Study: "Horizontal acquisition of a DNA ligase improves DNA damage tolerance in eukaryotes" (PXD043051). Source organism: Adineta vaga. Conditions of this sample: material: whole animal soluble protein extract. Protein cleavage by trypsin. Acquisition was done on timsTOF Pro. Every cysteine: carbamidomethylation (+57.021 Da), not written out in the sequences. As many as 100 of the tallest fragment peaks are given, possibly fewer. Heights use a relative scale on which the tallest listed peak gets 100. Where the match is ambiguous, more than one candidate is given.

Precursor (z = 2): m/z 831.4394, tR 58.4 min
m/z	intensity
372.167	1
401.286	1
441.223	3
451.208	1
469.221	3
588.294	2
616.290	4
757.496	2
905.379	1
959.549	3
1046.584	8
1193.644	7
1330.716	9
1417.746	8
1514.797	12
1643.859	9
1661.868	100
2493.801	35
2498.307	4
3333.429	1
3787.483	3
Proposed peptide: FPSHFSSDLKDILR
P(correct): 50%
Competing matches: FPSHFSSDLKDLLR (prob. 50%)
Mass alone cannot separate the I and L versions.
Neutral mass: 1660.864 Da
Annotation (top candidate): 372.167 (int SHF) | 401.286 (y3) | 441.223 (a4) | 451.208 (b4-H2O) | 469.221 (b4) | 588.294 (a5) | 616.290 (b5) | 757.496 (y6) | 905.379 (b8) | 959.549 (y8) | 1046.584 (y9) | 1193.644 (y10) | 1330.716 (y11) | 1417.746 (y12) | 1514.797 (y13) | 1661.868 (p)